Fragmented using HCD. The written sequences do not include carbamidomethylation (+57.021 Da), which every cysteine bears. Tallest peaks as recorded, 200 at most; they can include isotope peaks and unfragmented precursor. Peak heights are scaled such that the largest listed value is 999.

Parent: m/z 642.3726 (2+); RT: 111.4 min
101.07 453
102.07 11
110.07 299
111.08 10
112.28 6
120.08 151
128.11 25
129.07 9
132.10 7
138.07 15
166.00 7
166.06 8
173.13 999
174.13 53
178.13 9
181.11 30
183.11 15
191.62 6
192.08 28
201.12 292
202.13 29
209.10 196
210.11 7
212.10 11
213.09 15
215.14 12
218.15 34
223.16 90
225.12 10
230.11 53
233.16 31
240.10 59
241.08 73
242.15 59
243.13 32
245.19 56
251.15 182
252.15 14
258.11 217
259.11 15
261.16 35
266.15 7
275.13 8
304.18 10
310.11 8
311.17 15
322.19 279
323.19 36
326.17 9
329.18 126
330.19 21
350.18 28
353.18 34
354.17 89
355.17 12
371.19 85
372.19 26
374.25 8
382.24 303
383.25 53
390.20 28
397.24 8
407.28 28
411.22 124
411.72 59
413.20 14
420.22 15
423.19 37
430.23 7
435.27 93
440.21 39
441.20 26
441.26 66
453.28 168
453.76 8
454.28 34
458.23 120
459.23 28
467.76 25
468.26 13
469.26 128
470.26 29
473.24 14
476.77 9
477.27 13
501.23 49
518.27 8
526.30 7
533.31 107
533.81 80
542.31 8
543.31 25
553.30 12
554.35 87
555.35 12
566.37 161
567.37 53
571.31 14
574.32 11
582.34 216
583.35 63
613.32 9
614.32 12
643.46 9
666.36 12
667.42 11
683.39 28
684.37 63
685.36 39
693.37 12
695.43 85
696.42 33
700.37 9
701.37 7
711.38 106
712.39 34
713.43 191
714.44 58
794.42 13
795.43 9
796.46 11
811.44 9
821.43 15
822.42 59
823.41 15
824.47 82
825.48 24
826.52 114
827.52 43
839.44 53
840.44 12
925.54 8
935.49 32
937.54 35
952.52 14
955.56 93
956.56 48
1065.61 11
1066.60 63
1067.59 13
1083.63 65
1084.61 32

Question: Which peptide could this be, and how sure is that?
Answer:
1) SLQELFLAHIL, near certain

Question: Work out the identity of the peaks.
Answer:
  101.07 imm. Q
  102.07 imm. Q 13C
  110.07 imm. H
  111.08 imm. H 13C
  120.08 imm. F
  132.10 y(1)
  173.13 a(2)
  174.13 a(2) 13C
  181.11 int AH-CO
  183.11 b(2)-H2O
  201.12 b(2)
  202.13 b(2) 13C
  209.10 int AH
  210.11 int AH 13C
  215.14 int EL-CO
  223.16 int HI-CO
  225.12 int EL-H2O
  230.11 int QE-CO
  233.16 int LF-CO
  240.10 int QE-H2O
  242.15 int LQ
  243.13 int EL
  245.19 y(2)
  251.15 int HI
  252.15 int HI 13C
  258.11 int QE
  259.11 int QE 13C
  261.16 int LF
  311.17 b(3)-H2O
  322.19 int LAH
  323.19 int LAH 13C
  329.18 b(3)
  330.19 b(3) 13C
  353.18 int LQE-H2O
  371.19 int LQE
  372.19 int ELF-H2O
  374.25 int LFL
  382.24 y(3)
  383.25 y(3) 13C
  390.20 int ELF
  430.23 a(4)
  435.27 y(4)-H2O
  440.21 b(4)-H2O
  441.20 b(4)-NH3
  453.28 y(4)
  454.28 y(4) 13C
  458.23 b(4)
  459.23 b(4) 13C
  469.26 int FLAH
  470.26 int FLAH 13C
  533.31 y(9)-H2O++
  533.81 y(9)-H2O++ 13C
  542.31 y(9)++
  543.31 a(5)
  553.30 b(5)-H2O
  566.37 y(5)
  567.37 y(5) 13C
  571.31 b(5)
  700.37 b(6)-H2O
  701.37 b(6)-H2O 13C
  713.43 y(6)
  714.44 y(6) 13C
  826.52 y(7)
  937.54 y(8)-H2O
  955.56 y(8)
  956.56 y(8) 13C
  1065.61 y(9)-H2O
  1066.60 y(9)-NH3
  1083.63 y(9)

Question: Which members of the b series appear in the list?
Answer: b2, b3, b4 and b5.

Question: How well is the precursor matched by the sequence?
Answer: The deviation from the calculated m/z of 642.3715 is +1.7 ppm.